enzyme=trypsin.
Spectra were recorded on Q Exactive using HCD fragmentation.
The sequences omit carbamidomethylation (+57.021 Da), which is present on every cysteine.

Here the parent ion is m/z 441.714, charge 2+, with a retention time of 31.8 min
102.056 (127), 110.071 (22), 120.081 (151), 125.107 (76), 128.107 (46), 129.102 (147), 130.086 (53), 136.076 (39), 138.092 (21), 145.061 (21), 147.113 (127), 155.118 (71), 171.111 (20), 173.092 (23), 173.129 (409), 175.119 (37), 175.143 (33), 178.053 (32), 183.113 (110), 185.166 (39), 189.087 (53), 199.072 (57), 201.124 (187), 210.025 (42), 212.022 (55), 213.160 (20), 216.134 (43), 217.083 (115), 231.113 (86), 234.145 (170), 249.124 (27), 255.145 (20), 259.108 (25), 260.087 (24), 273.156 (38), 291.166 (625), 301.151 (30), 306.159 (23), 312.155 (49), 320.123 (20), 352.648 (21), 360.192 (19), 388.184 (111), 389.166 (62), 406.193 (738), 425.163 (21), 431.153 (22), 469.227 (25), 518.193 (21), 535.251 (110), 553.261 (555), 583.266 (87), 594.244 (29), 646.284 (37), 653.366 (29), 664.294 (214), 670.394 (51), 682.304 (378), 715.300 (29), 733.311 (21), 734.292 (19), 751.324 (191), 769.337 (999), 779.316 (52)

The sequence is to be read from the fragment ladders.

Neutral precursor mass: 881.413 Da, from m/z 441.714 at charge 2+.

y series, C-terminal residue first, counted from water plus a proton (19.018):
y1 147.113: +128.095 = K
y2 234.145: +87.032 = S
y3 291.166: +57.021 = G
y4 406.193: +115.027 = maybe D
y5 553.261: +147.068 = F
y6 682.304: +129.043 = E
y7 769.337: +87.033 = S
Step from the final y ion to the whole peptide (MH+): 113.08 = L/I

These singly charged ions give only part of the sequence: LSEF[115.027 Da]GSK. Any L could be I.

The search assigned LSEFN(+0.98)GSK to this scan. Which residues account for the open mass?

115.027: N(+0.98), 115.027 by calculation
Total: 881.413 Da calculated, 881.413 Da from the precursor.

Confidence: 95%
Labelled peaks: 102.056 (Imm-E); 120.081 (Imm-F); 129.102 (y1-H2O); 130.086 (y1-NH3); 145.061 (internal-GS); 147.113 (y1); 173.129 (a2); 183.113 (b2-H2O); 189.087 (internal-SE-CO); 199.072 (internal-SE-H2O); 201.124 (b2); 216.134 (y2-H2O); 217.083 (internal-SE); 234.145 (y2); 260.087 (internal-N(+0.98)GS); 273.156 (y3-H2O); 291.166 (y3); 312.155 (b3-H2O); 320.123 (internal-FN(+0.98)G); 388.184 (y4-H2O); 389.166 (y4-NH3); 406.193 (y4); 535.251 (y5-H2O); 553.261 (y5); 664.294 (y6-H2O); 682.304 (y6); 751.324 (y7-H2O); 769.337 (y7)